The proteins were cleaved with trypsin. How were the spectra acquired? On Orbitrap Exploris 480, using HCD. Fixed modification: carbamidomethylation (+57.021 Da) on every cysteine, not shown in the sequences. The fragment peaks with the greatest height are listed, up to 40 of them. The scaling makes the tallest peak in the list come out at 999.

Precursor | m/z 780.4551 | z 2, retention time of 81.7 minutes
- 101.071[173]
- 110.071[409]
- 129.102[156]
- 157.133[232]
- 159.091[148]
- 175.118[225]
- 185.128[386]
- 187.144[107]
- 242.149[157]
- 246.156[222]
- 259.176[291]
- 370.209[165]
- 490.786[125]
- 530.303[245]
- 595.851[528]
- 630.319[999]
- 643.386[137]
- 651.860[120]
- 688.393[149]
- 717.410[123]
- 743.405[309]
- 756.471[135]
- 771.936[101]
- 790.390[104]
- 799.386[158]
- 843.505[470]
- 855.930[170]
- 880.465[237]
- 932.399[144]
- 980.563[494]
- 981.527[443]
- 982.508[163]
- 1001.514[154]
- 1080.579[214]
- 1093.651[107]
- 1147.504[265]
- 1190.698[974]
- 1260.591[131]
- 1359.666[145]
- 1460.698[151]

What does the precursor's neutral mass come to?
The m/z less the proton mass (1.00728), all multiplied by 2, is 1558.896 Da.

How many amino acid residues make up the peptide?
It contains 15 residues.

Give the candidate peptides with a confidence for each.
1) ALGQPIHSLLGGQLR, near certain

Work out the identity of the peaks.
  101.071 Imm-Q
  110.071 Imm-H
  157.133 a2
  175.118 y1
  185.128 b2
  242.149 b3
  370.209 b4
  490.786 y9(2+)
  530.303 y5
  595.851 y11(2+)
  643.386 y6
  688.393 y13(2+)
  717.410 b7
  756.471 y7
  771.936 prec-17(2+)
  843.505 y8
  980.563 y9
  1093.651 y10
  1190.698 y11